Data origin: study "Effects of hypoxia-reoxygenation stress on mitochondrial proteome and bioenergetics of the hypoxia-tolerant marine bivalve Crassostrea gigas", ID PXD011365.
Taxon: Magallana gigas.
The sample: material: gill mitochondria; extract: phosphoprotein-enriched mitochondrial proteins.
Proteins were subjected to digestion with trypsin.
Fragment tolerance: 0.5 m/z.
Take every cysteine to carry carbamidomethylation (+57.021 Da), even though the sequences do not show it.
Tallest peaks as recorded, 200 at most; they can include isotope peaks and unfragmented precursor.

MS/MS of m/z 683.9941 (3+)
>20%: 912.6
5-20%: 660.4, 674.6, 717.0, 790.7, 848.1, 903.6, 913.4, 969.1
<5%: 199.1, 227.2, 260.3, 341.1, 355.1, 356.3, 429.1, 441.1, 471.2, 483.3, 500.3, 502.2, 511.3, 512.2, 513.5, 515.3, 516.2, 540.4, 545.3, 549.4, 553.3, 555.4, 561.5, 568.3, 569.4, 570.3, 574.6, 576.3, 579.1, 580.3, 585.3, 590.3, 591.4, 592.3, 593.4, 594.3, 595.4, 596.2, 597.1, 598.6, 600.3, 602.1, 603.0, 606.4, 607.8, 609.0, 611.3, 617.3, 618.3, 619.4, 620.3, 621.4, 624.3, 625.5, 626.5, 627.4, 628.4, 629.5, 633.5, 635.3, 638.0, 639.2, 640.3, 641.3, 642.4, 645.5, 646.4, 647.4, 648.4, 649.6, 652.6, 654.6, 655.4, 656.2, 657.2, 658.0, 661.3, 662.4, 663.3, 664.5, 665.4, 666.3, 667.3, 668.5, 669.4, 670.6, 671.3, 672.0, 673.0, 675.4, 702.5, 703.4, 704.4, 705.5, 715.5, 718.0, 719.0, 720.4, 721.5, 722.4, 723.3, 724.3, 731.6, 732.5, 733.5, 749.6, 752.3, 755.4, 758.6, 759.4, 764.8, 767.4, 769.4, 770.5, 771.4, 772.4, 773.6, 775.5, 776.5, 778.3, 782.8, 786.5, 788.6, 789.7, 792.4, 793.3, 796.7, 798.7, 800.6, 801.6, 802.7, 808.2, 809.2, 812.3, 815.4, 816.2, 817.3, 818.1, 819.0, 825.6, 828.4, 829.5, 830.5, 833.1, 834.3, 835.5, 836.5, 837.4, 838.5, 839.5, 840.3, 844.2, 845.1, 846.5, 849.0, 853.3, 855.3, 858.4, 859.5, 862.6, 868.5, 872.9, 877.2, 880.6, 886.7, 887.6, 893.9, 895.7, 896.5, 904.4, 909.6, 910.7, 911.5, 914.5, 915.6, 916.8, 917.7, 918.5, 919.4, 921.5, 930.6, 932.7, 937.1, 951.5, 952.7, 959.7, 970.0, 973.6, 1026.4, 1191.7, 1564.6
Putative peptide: LLEDFIDDTEHLSM(ox)DLK (almost certain, 99%)
PTMs: oxidation on M14 | Bonds covered: 6 of 16 | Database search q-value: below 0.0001 | Precursor neutral mass: 2048.960 Da
Identified fragments:
227.2	b2
646.4	y16^3
660.4	y11^2
717.0	y12^2
790.7	y13^2
848.1	y14^2
903.6	y15-18^2
912.6	y15^2
969.1	y16^2